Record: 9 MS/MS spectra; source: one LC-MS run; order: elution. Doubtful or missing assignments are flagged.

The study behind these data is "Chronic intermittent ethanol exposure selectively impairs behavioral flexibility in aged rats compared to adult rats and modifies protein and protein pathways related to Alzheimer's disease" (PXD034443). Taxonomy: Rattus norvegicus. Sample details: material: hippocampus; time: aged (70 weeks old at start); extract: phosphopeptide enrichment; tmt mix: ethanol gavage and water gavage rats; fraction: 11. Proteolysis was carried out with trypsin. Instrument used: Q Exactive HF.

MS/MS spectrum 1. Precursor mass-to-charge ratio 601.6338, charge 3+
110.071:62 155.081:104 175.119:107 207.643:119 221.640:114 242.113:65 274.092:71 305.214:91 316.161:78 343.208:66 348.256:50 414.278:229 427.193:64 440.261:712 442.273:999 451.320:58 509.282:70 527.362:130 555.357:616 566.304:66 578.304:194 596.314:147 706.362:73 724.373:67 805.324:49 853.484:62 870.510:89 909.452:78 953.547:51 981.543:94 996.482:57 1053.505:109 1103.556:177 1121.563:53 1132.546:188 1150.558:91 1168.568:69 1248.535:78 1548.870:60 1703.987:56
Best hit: [TMTpro]-HLPGSGQQSS[Phospho]PPAR, probability 98%
PTMs: a TMTpro tag on the N-terminus and phosphorylation on S10; Backbone bonds with an ion: 7 of 13; From protein: Tensin 2 (Tns2, A0A8I6AQ81); Residues: 1132-1145
Interpreted peaks: 110.071 immonium H, 155.081 int. PG, 175.119 y1, 221.640 b1 2+, 242.113 int. PGS, 305.214 intact tag, 343.208 y3, 414.278 a1, 427.193 int. PGSGQ, 440.261 y4, 442.273 b1, 509.282 y5-H3PO4, 527.362 a2, 555.357 b2, 596.314 y6-H3PO4, 724.373 y7-H3PO4, 805.324 y7-NH3, 853.484 b6, 909.452 y9-H3PO4, 953.547 a7, 981.543 b7, 996.482 y10-H3PO4, 1053.505 y11-H3PO4, 1150.558 y12-H3PO4, 1248.535 y12

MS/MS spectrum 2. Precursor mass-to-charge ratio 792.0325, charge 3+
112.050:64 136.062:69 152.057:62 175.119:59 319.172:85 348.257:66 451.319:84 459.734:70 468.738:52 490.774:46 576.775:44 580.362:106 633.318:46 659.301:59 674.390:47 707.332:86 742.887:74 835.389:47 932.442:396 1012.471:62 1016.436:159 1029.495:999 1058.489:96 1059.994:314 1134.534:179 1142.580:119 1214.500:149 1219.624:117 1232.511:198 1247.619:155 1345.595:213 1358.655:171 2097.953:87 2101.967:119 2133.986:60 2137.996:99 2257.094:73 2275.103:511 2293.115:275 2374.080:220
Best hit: [TMTpro]-GSRS[Phospho]EDSELPPQTASEGSR, probability 60%; or [TMTpro]-GS[Phospho]RSEDSELPPQTASEGSR, probability 40%
From protein: SH3 and PX domains 2A (Sh3pxd2a, A0ABK0LP68); Residues: 791-809
Interpreted peaks (top candidate): 175.119 y1, 319.172 y3, 459.734 b6-H3PO4 2+, 674.390 b4-H3PO4, 707.332 y7, 835.389 y8, 932.442 y9, 1012.471 y10-NH3, 1016.436 b6, 1029.495 y10, 1134.534 b8-H3PO4, 1142.580 y11, 1214.500 b8-H2O, 1232.511 b8, 1247.619 b9-H3PO4, 1345.595 b9, 1358.655 y13, 2374.080 precursor

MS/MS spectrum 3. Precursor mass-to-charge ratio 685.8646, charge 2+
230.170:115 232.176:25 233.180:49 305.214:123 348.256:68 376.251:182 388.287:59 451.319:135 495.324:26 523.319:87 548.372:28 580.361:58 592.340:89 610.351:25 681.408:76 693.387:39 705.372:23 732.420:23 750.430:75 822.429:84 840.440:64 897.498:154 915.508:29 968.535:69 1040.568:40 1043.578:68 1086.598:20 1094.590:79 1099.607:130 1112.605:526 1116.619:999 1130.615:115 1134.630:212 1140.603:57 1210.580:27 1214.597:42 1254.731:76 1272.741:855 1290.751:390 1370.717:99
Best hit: [TMTpro]-AFSTEVQER, probability 90%
PTMs: a TMTpro tag on the N-terminus; Backbone bonds with an ion: 4 of 8
Interpreted peaks: 305.214 intact tag, 348.256 a1, 376.251 b1, 495.324 a2, 523.319 b2, 592.340 b3-H2O, 610.351 b3, 693.387 b4-H2O, 822.429 b5-H2O, 840.440 b5, 1370.717 precursor

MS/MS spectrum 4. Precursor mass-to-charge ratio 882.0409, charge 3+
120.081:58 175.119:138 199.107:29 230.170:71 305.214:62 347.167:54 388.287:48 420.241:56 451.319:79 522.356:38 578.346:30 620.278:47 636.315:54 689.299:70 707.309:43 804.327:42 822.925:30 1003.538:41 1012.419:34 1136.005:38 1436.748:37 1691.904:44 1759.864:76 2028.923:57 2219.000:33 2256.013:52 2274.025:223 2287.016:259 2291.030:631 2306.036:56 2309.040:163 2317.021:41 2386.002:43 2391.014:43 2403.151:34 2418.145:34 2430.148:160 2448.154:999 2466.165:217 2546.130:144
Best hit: [TMTpro]-DSESC[Carbamidomethyl]ES[Phospho]LK[TMTpro]DSFGS[Phospho]GDR, probability 45%; or [TMTpro]-DSESC[Carbamidomethyl]ESLK[TMTpro]DS[Phospho]FGS[Phospho]GDR, probability 40%
From protein: Phospholipid phosphatase-related protein type 4 (Plppr4, Q7TMB7); Residues: 672-688
Interpreted peaks (top candidate): 120.081 immonium F, 175.119 y1, 305.214 intact tag, 347.167 y3, 420.241 b1, 620.278 y6-H3PO4, 636.315 b3, 707.309 y7-H3PO4, 1012.419 b6

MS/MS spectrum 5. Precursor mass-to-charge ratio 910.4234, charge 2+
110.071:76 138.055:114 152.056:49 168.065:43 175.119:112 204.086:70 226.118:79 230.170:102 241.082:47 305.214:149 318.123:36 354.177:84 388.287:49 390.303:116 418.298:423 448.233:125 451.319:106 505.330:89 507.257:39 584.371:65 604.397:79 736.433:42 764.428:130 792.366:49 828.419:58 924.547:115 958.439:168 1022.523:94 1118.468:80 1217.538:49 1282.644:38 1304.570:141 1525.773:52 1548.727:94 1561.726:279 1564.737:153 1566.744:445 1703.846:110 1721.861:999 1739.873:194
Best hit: [TMTpro]-LSVC[Carbamidomethyl]PS[Phospho]TQDIC[Carbamidomethyl]R, probability 95%
PTMs: a TMTpro tag on the N-terminus, carbamidomethylation on C4, phosphorylation on S6 and carbamidomethylation on C11; Backbone bonds with an ion: 7 of 11; From protein: Membrane associated ring-CH-type finger 1 (Marchf1, A0ABK0LC28); Residues: 70-81
Interpreted peaks: 175.119 y1, 305.214 intact tag, 318.123 y2-NH3, 390.303 a1, 418.298 b1, 448.233 y3, 505.330 b2, 604.397 b3, 736.433 a4, 764.428 b4, 792.366 y6, 958.439 y8-H3PO4, 1118.468 y9-H3PO4, 1217.538 y10-H3PO4, 1304.570 y11-H3PO4

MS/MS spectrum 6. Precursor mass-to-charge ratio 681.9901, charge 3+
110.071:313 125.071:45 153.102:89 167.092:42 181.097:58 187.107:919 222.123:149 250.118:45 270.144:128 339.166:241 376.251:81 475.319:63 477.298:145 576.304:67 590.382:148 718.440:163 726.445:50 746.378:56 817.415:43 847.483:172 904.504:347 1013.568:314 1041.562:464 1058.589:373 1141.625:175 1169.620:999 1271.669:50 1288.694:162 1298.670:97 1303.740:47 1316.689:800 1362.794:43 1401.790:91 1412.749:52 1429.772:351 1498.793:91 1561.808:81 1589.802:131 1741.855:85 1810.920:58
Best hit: [TMTpro]-ATLQEGHQFLC[Carbamidomethyl]ST[Phospho]PA, probability 90%; or [TMTpro]-ATLQEGHQFLC[Carbamidomethyl]S[Phospho]TPA, probability 10%
PTMs: a TMTpro tag on the N-terminus, carbamidomethylation on C11 and phosphorylation on T13; Backbone bonds with an ion: 12 of 14; From protein: Bis(5'-nucleosyl)-tetraphosphatase [asymmetrical] (Nudt2, Q6PEC0); Residues: 133-147
Interpreted peaks (top candidate): 110.071 immonium H, 187.107 y2, 270.144 y3-H3PO4, 376.251 b1, 477.298 b2, 576.304 b8-H2O 2+, 590.382 b3, 718.440 b4, 847.483 b5, 904.504 b6, 1013.568 a7, 1041.562 b7, 1141.625 a8, 1169.620 b8, 1288.694 a9, 1298.670 b9-H2O, 1316.689 b9, 1412.749 b10-NH3, 1429.772 b10, 1561.808 a11, 1589.802 b11

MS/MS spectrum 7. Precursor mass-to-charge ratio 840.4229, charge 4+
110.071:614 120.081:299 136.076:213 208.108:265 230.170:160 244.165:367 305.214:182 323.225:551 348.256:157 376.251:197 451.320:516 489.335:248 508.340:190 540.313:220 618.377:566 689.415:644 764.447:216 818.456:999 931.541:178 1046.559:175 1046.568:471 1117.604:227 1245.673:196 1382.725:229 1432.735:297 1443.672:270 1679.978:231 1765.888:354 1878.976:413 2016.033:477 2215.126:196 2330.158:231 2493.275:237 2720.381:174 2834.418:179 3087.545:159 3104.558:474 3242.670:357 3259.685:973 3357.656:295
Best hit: [TMTpro]-ALEAELDAQHLSETFDNIDNLS[Phospho]PK[TMTpro], probability 90%
PTMs: a TMTpro tag on the N-terminus, phosphorylation on S22 and a TMTpro tag on K24; Backbone bonds with an ion: 11 of 23; From protein: Adenomatous polyposis coli protein (Apc, P70478); Residues: 757-780
Interpreted peaks: 110.071 immonium H, 120.081 immonium F, 305.214 intact tag, 348.256 a1, 376.251 b1, 451.320 y1, 489.335 b2, 618.377 b3, 689.415 b4, 818.456 b5, 931.541 b6, 1046.568 b7, 1117.604 b8, 1245.673 b9, 1382.725 b10, 1765.888 y13-H3PO4, 1878.976 y14-H3PO4, 2016.033 y15-H3PO4, 2215.126 y17-H3PO4, 2330.158 y18-H3PO4

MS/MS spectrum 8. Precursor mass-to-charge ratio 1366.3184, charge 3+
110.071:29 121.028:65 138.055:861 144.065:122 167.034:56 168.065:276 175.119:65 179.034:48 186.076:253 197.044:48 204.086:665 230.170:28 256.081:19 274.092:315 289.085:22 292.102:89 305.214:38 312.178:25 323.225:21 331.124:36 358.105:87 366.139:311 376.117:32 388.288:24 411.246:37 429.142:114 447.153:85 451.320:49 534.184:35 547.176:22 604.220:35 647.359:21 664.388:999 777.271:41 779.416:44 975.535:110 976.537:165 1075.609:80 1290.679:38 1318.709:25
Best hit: [Acetyl]-MDSASQDINLNS[Phospho]PNK[TMTpro]GVLSDFM[Oxidation]TDVPVDPGVVHR, probability 60%; or [Acetyl]-MDSASQDINLNSPNK[TMTpro]GVLS[Phospho]DFM[Oxidation]TDVPVDPGVVHR, probability 30%
From protein: Tumor protein D54 (Tpd52l2, Q6PCT3); Residues: 1-34
Interpreted peaks (top candidate): 110.071 immonium H, 175.119 y1, 289.085 b2, 305.214 intact tag, 312.178 y2, 331.124 int. SQD, 358.105 b3-H2O, 376.117 b3, 411.246 y3, 429.142 b4-H2O, 447.153 b4, 534.184 b5, 647.359 y6-NH3, 664.388 y6, 777.271 b7, 779.416 y7, 975.535 y9, 1290.679 y12

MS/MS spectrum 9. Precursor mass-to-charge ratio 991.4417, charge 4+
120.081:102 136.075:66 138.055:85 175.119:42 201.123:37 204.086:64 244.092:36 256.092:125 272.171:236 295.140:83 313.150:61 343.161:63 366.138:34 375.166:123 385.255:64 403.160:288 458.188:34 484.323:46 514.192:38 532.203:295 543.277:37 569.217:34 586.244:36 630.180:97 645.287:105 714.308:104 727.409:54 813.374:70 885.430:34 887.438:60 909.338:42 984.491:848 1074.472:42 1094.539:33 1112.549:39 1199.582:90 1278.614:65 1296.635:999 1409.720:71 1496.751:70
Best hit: [Acetyl]-SGS[Phospho]FELSVQDLNDLLSDGSGC[Carbamidomethyl]YSLPSQPC[Carbamidomethyl]NEVIPR, probability 65%; or [Acetyl]-S[Phospho]GSFELSVQDLNDLLSDGSGC[Carbamidomethyl]YSLPSQPC[Carbamidomethyl]NEVIPR, probability 35%
From protein: Dual specificity protein phosphatase (Dusp3, A0ABK0LDS2); Residues: 28-62
Interpreted peaks (top candidate): 120.081 immonium F, 136.075 immonium Y, 175.119 y1, 201.123 int. LS, 244.092 int. QD, 256.092 b3-H3PO4, 272.171 y2, 295.140 int. PSQ-H2O, 313.150 int. PSQ, 343.161 int. VQD, 385.255 y3, 403.160 b4-H3PO4, 458.188 int. DLND, 484.323 y4, 532.203 b5-H3PO4, 630.180 b5, 645.287 b6-H3PO4, 727.409 y6, 887.438 y7, 984.491 y8, 1074.472 b10-H3PO4, 1094.539 y9-H2O, 1112.549 y9, 1199.582 y10, 1278.614 y11-H2O, 1296.635 y11, 1409.720 y12, 1496.751 y13